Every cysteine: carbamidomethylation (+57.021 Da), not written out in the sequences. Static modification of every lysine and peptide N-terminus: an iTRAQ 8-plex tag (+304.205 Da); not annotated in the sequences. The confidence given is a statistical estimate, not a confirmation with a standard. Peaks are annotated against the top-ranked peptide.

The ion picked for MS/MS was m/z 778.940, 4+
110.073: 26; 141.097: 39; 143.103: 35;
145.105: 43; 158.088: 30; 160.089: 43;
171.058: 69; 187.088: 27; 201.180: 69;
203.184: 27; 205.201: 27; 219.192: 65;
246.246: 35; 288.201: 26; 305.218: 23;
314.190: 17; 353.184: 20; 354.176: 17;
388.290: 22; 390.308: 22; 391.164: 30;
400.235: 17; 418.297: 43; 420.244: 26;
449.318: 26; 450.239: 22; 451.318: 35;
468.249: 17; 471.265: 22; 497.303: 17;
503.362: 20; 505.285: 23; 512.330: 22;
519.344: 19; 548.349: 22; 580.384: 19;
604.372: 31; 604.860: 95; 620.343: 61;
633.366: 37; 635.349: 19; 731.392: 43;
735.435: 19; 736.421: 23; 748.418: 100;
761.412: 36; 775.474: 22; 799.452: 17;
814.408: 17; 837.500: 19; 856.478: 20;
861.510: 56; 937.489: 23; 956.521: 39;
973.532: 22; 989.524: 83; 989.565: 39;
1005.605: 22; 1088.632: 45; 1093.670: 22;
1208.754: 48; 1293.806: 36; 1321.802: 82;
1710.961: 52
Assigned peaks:
  450.239 y_3
  620.343 y_5
  748.418 y_6
  861.510 y_7
  989.565 y_8
  1088.632 y_9
  512.330 b_4++
  604.860 b_6++
  1321.802 b_7
  856.478 b_10++
  956.521 b_12++
  731.392 y_6-NH3
  1293.806 a_7
  391.164 internal FQD
Top candidate: KQASANIFQDAELVQIQGLFQR
Estimated probability: 99%
Mods: only the fixed ones | Chemical formula: C125[13C]14H226N38[15N]2O40 | Monoisotopic mass: 3111.7290 Da | Share of listed intensity explained: 32% | Protein match: Arginine vasopressin-induced protein 1 (Avpi1, Q9D7H4) | Residues: 25-46 | Protein's organism: Mus musculus | Measured neutral mass: 3111.731 Da | Residues the ladder does not order: K1-S4, A5-N6, F8-D10, A11-E12, G18-L19, F20-R22

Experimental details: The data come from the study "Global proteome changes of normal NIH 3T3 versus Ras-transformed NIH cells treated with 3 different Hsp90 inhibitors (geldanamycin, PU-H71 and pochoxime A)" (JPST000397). Sample: Mus musculus. Digestion was done with trypsin. Mass spectrometer: TripleTOF 5600.